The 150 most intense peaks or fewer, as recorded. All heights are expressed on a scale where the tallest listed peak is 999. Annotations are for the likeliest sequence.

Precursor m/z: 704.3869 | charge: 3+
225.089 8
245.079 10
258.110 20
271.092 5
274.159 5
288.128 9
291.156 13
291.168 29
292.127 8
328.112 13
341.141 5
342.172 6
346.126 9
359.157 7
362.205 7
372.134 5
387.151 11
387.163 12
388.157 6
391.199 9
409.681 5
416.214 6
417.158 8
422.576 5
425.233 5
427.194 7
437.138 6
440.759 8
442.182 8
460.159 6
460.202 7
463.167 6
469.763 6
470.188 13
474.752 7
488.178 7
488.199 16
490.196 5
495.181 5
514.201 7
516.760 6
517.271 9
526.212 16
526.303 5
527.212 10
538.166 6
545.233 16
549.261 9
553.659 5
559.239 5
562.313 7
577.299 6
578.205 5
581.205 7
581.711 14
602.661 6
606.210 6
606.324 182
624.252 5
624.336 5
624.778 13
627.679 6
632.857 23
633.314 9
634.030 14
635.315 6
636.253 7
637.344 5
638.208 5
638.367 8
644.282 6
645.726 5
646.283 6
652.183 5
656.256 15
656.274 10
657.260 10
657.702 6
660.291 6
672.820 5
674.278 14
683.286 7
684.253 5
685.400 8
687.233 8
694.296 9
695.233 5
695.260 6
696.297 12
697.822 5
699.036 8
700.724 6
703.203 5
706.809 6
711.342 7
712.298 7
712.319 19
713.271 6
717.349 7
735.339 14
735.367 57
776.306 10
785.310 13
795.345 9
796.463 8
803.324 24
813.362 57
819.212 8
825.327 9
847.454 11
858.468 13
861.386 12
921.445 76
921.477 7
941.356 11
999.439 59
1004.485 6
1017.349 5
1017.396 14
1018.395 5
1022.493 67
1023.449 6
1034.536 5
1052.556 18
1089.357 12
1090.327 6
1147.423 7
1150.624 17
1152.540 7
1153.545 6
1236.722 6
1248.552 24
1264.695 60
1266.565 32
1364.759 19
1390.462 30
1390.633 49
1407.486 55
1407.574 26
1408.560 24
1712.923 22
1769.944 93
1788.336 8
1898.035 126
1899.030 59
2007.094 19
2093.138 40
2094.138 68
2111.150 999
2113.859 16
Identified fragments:
| m/z | ion |
|---|---|
| 391.20 | y3 +SER |
| 847.45 | y7 |
| 1712.92 | y15 |
| 1769.94 | y16 +G |
| 1898.04 | y17 +K |
| 440.76 | b8++ |
| 1052.56 | b10 +GD |
| 1264.70 | b12 +VL |
| 632.86 | b12++ |
| 796.46 | b15++ +TLL |
| 1034.54 | b10-H2O |
| 624.34 | b12-NH3++ |
| 2111.15 | precursor |
| 1899.03 | y17 M+1 |
Potential peptides:
1) NVKGPVREGDVLTLLESER (prob. 90%)
Modifications: none
Molecular formula: C90H155N27O31
Mass error: +0.3 ppm
Intensity explained: 43%
Backbone bonds with an ion: 8 of 18
Protein match: Small ribosomal subunit protein eS28 (Rps28, P62858)

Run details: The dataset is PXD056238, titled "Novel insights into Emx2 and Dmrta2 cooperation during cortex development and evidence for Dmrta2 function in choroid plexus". The biological material was derived from Mus musculus. RIME immunoprecipitation, on-filter (FASP) digestion with trypsin, nanoUHPLC C18 column 75 um x 25 cm, 200 nl/min, timsTOF Pro PASEF acquisition. Proteins were proteolysed with trypsin. These spectra were measured on timsTOF Pro.